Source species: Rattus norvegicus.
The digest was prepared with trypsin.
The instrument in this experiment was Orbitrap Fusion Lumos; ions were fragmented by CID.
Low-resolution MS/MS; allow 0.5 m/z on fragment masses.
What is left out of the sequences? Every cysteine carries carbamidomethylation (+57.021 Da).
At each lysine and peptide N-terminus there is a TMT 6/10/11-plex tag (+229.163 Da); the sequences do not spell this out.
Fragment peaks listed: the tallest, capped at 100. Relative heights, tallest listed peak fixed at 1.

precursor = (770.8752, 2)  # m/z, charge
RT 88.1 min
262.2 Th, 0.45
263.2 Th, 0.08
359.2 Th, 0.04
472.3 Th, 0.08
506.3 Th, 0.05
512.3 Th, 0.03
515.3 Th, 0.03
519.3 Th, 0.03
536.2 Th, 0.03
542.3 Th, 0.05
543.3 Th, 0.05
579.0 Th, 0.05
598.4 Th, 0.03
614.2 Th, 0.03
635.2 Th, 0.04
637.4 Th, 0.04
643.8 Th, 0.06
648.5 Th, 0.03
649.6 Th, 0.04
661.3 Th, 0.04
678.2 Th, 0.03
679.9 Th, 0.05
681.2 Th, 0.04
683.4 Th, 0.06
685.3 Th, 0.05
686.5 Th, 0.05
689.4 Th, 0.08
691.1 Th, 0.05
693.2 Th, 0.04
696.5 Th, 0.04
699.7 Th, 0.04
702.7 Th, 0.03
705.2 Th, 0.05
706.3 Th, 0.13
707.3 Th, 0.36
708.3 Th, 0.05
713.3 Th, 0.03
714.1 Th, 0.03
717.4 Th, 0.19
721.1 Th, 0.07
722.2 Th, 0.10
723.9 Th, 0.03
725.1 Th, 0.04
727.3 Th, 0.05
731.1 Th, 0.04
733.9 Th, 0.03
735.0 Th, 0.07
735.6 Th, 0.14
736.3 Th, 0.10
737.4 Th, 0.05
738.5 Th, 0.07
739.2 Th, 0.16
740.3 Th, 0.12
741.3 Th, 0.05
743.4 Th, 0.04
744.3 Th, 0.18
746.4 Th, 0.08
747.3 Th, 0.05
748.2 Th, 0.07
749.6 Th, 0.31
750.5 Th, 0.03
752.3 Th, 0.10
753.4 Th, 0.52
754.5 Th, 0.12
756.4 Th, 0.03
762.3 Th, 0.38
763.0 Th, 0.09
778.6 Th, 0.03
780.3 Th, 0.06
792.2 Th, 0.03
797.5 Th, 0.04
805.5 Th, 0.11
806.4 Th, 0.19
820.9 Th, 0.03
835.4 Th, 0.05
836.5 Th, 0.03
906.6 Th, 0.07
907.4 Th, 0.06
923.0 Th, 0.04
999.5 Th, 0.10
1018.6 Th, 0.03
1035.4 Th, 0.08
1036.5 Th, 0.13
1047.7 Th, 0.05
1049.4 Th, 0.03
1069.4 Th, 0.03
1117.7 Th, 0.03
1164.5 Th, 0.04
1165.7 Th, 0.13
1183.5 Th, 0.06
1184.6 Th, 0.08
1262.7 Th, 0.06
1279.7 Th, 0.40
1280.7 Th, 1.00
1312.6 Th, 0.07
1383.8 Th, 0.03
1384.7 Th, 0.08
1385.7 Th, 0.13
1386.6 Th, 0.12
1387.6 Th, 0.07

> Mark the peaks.
262.2 [y2 +SR], 506.3 [y4 +ED], 635.2 [y5 +E], 736.3 [y6 +T], 835.4 [y7 +V], 1069.4 [y9 +AY], 1183.5 [y10 +N], 472.3 [b3 +GAN], 706.3 [b5 +AY], 805.5 [b6 +V], 906.6 [b7 +T], 1035.4 [b8 +E], 1164.5 [b9 +E], 1279.7 [b10 +D], 359.2 [y3-H2O], 1165.7 [y10-H2O], 689.4 [b5-NH3], 1018.6 [b8-NH3], 1262.7 [b10-NH3], 515.3 [a4], 762.3 [prec-H2O^2+], 737.4 [y6 isotope], 836.5 [y7 isotope]

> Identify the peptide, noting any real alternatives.
GANAYVTEEDSR (0.99)

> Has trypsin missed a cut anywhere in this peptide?
Missed cleavages: none.